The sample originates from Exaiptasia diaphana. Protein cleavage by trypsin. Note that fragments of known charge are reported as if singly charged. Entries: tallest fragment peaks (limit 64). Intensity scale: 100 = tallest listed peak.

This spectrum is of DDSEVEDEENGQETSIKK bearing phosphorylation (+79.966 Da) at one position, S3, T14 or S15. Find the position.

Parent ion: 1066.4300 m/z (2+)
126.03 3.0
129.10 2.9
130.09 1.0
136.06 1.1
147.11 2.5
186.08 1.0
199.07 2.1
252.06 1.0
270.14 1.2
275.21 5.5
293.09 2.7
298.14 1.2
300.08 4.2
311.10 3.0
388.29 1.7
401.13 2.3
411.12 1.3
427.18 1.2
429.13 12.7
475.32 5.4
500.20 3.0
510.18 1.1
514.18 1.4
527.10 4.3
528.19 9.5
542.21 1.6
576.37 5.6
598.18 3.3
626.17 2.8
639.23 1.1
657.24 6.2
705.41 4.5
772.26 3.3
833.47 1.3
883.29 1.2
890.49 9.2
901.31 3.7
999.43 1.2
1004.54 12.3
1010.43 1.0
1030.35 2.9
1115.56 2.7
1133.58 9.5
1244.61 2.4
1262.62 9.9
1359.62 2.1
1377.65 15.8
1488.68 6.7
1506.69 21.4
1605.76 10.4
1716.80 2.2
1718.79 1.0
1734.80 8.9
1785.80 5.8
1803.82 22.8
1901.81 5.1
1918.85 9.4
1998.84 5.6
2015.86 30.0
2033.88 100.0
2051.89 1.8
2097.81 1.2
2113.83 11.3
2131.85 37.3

It sits on S3: DDS(ph)EVEDEENGQETSIKK. The fragment evidence, y9 at 1004.54, y12 at 1377.65 and y13 at 1506.69, agrees with S3 but not with T14. When tested against y9 at 1004.54, y12 at 1377.65 and y13 at 1506.69, the placement at S3 holds and the placement at S15 does not.

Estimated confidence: confident
Marked peaks: y1-H2O (129.10), y1-NH3 (130.09), y1 (147.11), y2 (275.21), b3-H3PO4 (300.08), y3 (388.29), b4-H3PO4 (429.13), y4 (475.32), b4 (527.10), b5-H3PO4 (528.19), y5 (576.37), a5 (598.18), b5 (626.17), b6-H3PO4 (657.24), y6 (705.41), b7-H3PO4 (772.26), y7 (833.47), y8 (890.49), b8-H3PO4 (901.31), y9 (1004.54), b9-H3PO4 (1030.35), y10 (1133.58), y11-H2O (1244.61), y11 (1262.62), y12 (1377.65), y13-H2O (1488.68), y13 (1506.69), y14 (1605.76), y15-H2O (1716.80), y15 (1734.80), y16-H3PO4 (1803.82), y16 (1901.81), y17-H3PO4 (1918.85), precursor (2131.85)